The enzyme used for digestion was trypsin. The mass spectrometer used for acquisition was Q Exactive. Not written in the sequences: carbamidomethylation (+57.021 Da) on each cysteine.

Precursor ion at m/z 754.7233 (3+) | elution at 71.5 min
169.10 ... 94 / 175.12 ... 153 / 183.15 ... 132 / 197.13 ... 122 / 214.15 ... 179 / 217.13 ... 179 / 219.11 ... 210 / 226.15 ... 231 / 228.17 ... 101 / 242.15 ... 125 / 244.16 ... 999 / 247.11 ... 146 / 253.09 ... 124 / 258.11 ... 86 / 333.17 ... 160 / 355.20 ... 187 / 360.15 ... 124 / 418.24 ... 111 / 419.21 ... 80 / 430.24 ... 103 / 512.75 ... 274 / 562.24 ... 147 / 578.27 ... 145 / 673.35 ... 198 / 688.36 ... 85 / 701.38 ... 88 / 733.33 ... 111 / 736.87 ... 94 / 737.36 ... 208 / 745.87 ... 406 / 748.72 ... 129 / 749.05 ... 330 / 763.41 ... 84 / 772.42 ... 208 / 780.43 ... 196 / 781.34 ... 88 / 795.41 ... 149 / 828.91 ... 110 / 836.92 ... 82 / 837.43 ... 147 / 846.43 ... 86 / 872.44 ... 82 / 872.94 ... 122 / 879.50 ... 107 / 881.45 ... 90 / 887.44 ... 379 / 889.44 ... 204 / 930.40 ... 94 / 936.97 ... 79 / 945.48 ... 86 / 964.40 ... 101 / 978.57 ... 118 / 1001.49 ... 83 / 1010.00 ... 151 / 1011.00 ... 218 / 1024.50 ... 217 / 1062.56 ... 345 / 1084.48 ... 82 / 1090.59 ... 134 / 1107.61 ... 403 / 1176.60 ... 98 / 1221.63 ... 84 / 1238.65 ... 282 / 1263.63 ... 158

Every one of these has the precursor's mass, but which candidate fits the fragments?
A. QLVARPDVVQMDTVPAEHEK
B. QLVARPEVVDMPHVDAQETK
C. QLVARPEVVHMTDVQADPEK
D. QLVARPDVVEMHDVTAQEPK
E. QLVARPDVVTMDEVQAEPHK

Answer: D
In terms of matched b and y ions, the counts are 5 for A, 7 for B, 3 for C, 20 for D and 5 for E.

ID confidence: very strong, 99%
Peak assignments: 214.15 = a2, 226.15 = y2-H2O, 242.15 = b2, 244.16 = y2, 253.09 = int(HD), 258.11 = int(QE), 355.20 = y3-H2O, 512.75 = y9^2, 578.27 = y10^2, 673.35 = y6, 688.36 = b12^2, 736.87 = b13-H2O^2, 737.36 = b13-NH3^2, 745.87 = b13^2, 748.72 = p-H2O^3, 749.05 = p-NH3^3, 763.41 = b7-NH3, 772.42 = y7, 780.43 = b7, 795.41 = b14^2, 836.92 = b15-H2O^2, 837.43 = b15-H2O^2 iso1, 872.44 = b16-H2O^2, 872.94 = b16-NH3^2, 879.50 = b8, 881.45 = b16^2, 887.44 = y8, 936.97 = b17-NH3^2, 945.48 = b17^2, 978.57 = b9, 1001.49 = b18-NH3^2, 1010.00 = b18^2, 1011.00 = y18^2, 1024.50 = y9, 1090.59 = b10-NH3, 1107.61 = b10, 1221.63 = b11-NH3, 1238.65 = b11
Likely co-fragmented peptide: KVPFDASTLHQSDAM[Oxidation]AAQHGMVDGGDGEK, charge 4, m/z 754.59; its peaks: 228.17 = b2, 333.17 = y3, 562.24 = y6, 846.43 = b8, 964.40 = y10